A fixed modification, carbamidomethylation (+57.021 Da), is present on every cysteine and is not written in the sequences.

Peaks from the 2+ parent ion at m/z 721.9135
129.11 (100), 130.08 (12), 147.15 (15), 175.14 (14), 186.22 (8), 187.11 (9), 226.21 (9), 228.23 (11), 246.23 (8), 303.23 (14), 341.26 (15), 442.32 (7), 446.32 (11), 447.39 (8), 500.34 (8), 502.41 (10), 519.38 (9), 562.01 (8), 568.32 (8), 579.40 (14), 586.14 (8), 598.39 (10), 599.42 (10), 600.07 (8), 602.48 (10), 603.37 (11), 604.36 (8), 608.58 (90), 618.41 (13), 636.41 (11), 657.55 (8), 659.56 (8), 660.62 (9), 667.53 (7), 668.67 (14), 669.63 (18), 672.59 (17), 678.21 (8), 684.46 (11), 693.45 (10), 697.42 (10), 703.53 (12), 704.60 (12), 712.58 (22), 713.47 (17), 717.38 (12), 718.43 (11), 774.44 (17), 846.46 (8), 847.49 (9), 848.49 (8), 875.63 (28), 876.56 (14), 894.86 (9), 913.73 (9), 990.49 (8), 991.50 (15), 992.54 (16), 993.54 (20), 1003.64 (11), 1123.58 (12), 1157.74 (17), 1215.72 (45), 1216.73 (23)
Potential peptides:
1. VKPDKTGVVTDGVK	99%
Chemical formula: C63H111N17O21
Error: -1.1 ppm
Intensity explained: 48%
Bonds covered: 11 of 13
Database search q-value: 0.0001
From protein: Electron transfer flavoprotein subunit beta (A0A913XH80)
Explained peaks:
129.11  y1-18
608.58  y12^2+
1215.72  y12
875.63  y9
1216.73  y12 13C
774.44  y8
672.59  y13^2+
147.15  y1
303.23  y3
876.56  y9 13C
618.41  y6
1123.58  b11-17
717.38  y7
228.23  b2
1003.64  y10
519.38  y5
246.23  y2
568.32  b5
562.01  b11-18^2+

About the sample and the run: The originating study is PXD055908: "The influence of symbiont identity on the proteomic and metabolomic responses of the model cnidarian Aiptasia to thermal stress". Organism: Exaiptasia diaphana. Digestion of the proteins employed trypsin. Tandem mass spectra were obtained on Orbitrap Fusion Lumos by means of HCD fragmentation. Fragment masses are of low resolution, good to about 0.5 m/z.